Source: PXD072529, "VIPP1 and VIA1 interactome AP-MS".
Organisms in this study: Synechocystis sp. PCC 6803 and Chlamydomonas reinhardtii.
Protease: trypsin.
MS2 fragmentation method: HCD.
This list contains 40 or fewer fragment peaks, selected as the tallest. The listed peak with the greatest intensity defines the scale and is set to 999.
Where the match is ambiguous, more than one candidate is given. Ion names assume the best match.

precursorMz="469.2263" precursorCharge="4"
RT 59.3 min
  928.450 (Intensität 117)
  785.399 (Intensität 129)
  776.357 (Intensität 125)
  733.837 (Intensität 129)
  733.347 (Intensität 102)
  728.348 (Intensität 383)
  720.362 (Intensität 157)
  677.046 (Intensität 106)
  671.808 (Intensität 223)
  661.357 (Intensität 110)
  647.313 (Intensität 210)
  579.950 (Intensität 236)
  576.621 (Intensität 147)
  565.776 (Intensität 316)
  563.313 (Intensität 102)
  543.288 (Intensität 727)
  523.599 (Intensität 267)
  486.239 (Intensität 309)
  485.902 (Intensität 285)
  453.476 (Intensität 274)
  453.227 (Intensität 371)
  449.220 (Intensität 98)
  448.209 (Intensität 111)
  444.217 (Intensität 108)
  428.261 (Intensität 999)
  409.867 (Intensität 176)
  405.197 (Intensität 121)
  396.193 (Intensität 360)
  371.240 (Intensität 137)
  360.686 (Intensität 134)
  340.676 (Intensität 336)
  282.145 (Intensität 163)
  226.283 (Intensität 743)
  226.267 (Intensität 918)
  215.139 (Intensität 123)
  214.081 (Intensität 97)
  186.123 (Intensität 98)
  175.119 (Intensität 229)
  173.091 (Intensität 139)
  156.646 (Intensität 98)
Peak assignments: 175.119 [y1]; 371.240 [y3]; 186.123 [y3 2+]; 428.261 [y4]; 543.288 [y5]; 340.676 [y6 2+]; 405.197 [y7 2+]; 409.867 [y10 3+]; 671.808 [y11 2+]; 448.209 [y11 3+]; 728.348 [y12 2+]; 485.902 [y12 3+]; 523.599 [y13 3+]; 647.313 [b6]; 396.193 [y7-H2O 2+]; 785.399 [b7-H2O]; 453.227 [p-CH4SO 4+]; 215.139 [int(TL)]; 453.476 [p-CH4SO 4+ M+1]; 486.239 [y12 3+ M+1]
Rank 1: M[Oxidation]GTLIDRFDEHDGPVR
Chance of being right: 99%
Next best: nothing close
Modifications: oxidation on M1; Theoretical neutral mass: 1872.8788 Da; Share of listed intensity explained: 59%; Organism: Chlamydomonas reinhardtii; Measured neutral mass: 1872.876 Da